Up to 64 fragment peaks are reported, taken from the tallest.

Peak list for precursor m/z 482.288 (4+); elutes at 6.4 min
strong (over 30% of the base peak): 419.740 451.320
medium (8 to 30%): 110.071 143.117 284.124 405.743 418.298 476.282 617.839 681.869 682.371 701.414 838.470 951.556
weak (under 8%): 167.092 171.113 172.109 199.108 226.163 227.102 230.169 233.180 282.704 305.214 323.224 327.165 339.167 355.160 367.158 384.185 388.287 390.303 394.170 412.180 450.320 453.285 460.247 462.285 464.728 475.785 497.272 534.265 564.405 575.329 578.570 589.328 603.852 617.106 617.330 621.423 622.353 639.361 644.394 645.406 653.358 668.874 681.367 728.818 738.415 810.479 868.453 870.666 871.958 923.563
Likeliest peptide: [+304.2071]-LPEGHLPEGAGLK[+304.2071]
Reliability: 99%
PTMs: a TMTpro tag on the N-terminus and a TMTpro tag on K13
Chemical formula: C75[13C]14H146N18[15N]4O24
Intensity explained: 81%
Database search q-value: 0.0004
Source protein: Protein AHNAK2 (AHNAK2, Q8IVF2)
Protein positions: 1066-1078
Assigned peaks: 451.320: y1+; 226.163: y1++; 564.405: y2+; 282.704: y2++; 621.423: y3+; 418.298: b1+; 644.394: b3+; 701.414: b4+; 838.470: b5+; 419.740: b5++; 951.556: b6+; 476.282: b6++; 589.328: b8++; 617.839: b9++; 653.358: b10++; 681.869: b11++; 738.415: b12++; 390.303: a1+; 810.479: a5+; 923.563: a6+; 143.117: internal GL-CO; 171.113: internal GL; 199.108: internal PE-CO; 227.102: internal PE; 284.124: internal PEG; 355.160: internal PEGA; 412.180: internal PEGAG; 534.265: internal PEGHL; 110.071: imm H; 305.214: whole tag; 682.371: b11++ 13C

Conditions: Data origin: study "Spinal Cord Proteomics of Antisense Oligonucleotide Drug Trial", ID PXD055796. In terms of species, the sample is from Homo sapiens. Experimental condition: run type: fraction series; material: spinal cord tissue; extract: high-pH reversed-phase peptide fraction; fraction: 86. Peptides were generated by digestion with trypsin. For these measurements the instrument was Orbitrap Astral and fragmentation was done by HCD.